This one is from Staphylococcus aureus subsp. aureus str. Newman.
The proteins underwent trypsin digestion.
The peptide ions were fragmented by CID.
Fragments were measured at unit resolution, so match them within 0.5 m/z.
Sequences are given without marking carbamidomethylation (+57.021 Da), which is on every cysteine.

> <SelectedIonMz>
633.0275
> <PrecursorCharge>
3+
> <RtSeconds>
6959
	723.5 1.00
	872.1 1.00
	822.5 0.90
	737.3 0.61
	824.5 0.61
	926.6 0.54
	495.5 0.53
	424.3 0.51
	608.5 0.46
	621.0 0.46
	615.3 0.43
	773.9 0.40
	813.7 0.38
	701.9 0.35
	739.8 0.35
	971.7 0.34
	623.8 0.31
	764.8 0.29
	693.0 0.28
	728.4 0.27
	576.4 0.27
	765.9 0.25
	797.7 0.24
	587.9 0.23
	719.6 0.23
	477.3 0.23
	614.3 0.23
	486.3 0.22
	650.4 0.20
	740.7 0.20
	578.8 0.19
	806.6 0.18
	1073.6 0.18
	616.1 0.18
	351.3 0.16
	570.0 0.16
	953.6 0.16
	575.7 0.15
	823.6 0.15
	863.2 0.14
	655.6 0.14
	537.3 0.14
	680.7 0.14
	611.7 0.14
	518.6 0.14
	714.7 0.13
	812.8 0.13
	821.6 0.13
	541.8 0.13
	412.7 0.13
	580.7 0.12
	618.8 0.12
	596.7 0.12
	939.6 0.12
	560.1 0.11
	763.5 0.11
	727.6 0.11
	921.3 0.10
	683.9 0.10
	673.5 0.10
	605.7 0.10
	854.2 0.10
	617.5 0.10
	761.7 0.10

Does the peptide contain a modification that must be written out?
Yes, specifically a heavy SILAC label on K1 and a heavy SILAC label on K17.

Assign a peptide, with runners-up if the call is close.
K[+8.0142]TLPTTFEFTDIAGIVK[+8.0142], 98%

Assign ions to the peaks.
351.3 b3, 424.3 y4, 486.3 y9²⁺, 495.5 y5, 537.3 b9²⁺, 587.9 b10²⁺, 608.5 y6, 650.4 b6, 693.0 b12-H2O²⁺, 701.9 b12²⁺, 723.5 y7, 737.3 b13²⁺, 773.9 y14²⁺, 813.7 b15-H2O²⁺, 822.5 b15²⁺, 824.5 y8, 863.2 b16-H2O²⁺, 872.1 b16²⁺, 926.6 b8, 971.7 y9, 1073.6 b9

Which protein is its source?
Ribosome-binding ATPase YchF (ychF, A0A0H3K6X1), residues 62 to 78.

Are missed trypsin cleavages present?
Zero missed sites.

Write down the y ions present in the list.
y4, y5, y6, y7, y8, y9 and y14.

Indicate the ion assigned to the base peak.
The peak at m/z 723.5 comes from y7, that is, the last 7 residues (DIAGIVK), charge 1+.